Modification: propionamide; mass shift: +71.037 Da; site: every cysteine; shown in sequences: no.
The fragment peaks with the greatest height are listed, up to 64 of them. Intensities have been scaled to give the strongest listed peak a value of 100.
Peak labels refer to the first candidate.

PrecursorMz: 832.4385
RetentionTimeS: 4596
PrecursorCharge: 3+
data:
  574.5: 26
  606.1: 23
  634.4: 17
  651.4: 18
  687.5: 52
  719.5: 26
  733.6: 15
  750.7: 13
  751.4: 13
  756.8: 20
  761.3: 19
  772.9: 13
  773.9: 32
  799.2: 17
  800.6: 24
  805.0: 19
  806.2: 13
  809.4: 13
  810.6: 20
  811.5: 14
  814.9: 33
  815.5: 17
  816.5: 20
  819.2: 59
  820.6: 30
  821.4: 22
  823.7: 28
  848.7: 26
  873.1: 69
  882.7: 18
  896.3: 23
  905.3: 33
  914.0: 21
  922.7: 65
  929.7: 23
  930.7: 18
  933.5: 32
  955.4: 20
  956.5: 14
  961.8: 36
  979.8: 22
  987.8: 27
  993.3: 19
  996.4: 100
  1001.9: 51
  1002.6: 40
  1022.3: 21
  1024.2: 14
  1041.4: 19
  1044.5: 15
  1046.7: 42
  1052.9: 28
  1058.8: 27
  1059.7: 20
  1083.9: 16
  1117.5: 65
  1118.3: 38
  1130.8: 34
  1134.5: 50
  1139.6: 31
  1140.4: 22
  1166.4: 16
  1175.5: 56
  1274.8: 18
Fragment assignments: y5 574.5; y6 687.5; y7 800.6; y8 929.7; y14++ 815.5; y15++ 873.1; y16++ 922.7; y17++ 996.4; y18++ 1052.9; y19++ 1134.5; b6 751.4; b10++ 606.1; b12++ 719.5; b14++ 848.7; b15++ 905.3; b16++ 961.8; b19++ 1139.6; b20++ 1175.5; b5-H2O or y11-H2O++ 634.4
Best match: EVYLFVDESKLNEEILNELAK, secure
PTMs: none; Calculated monoisotopic mass: 2494.2843 Da; Precursor mass error: +3.8 ppm; Share of listed intensity explained: 40%; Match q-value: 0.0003; Protein match: Peptidase, M24 family (CD630_22610, Q185D0); Location: 224-244; Taxon: Clostridioides difficile; Precursor neutral mass: 2494.294 Da

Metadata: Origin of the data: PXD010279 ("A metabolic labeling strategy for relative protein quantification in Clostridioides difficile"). Biological source: Clostridioides difficile 630. Conditions of this sample: strain: 630Δerm; material: cells; extract: cytosolic protein fraction; medium: brain heart infusion (BHI) complex medium; time: late exponential phase; internal standard: 15N-labelled cells grown on 15N-CDCM. The proteins underwent trypsin digestion. The spectra come from LTQ Orbitrap Velos, and fragmentation was by CID. Expect fragment mass errors of up to 0.5 m/z.